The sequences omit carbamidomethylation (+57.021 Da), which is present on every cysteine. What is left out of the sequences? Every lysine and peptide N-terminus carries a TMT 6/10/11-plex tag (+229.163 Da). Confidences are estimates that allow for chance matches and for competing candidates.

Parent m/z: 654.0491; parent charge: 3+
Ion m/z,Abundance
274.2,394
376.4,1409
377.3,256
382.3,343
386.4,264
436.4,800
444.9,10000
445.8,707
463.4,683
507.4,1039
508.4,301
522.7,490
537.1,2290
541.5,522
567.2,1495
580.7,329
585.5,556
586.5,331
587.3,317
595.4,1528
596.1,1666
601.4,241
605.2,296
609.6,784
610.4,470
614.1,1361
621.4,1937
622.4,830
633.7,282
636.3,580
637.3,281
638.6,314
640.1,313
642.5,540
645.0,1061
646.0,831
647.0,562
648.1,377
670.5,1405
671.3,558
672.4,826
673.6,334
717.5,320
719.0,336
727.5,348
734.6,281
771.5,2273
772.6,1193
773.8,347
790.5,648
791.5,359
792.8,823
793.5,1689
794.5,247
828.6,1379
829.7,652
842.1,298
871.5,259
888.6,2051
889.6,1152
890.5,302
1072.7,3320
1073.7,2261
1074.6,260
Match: ELSLVGPFPGLNMK
Posterior probability: 99%
Close rivals: none
Monoisotopic mass: 1959.1269 Da; Precursor mass error: -0.7 ppm; Explained intensity: 71%; Cleavages seen: 10 of 13; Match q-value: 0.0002; Protein: Probable serine carboxypeptidase CPVL (CPVL, Q9H3G5); Protein's organism: Homo sapiens; Order not shown by the fragments: E1-L4
Fragment matches: y1 = 376.4 | y1 13C = 377.3 | y6 2+ = 444.9 | b7 2+ = 463.4 | y2 = 507.4 | y2 13C = 508.4 | b8 2+ = 537.1 | y8 2+ = 567.2 | b9 2+ = 585.5 | y9 2+ = 595.4 | b10 2+ = 614.1 | y3 = 621.4 | y3 13C = 622.4 | y10 2+ = 645.0 | b11 2+ = 670.5 | b4 = 672.4 | b4 13C = 673.6 | b12 2+ = 727.5 | y4 = 734.6 | b5 = 771.5 | b5 13C = 772.6 | b13 2+ or y13-H2O 2+ = 792.8 | b6 = 828.6 | b6 13C = 829.7 | y6-NH3 = 871.5 | y6 = 888.6 | y6 13C = 889.6 | b8 = 1072.7 | b8 13C = 1073.7

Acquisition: Sampled organism(s): Homo sapiens. Proteins were proteolysed with trypsin. Acquisition details: instrument Orbitrap Fusion Lumos, fragmentation CID. The fragment scans are low resolution (about ±0.5 m/z).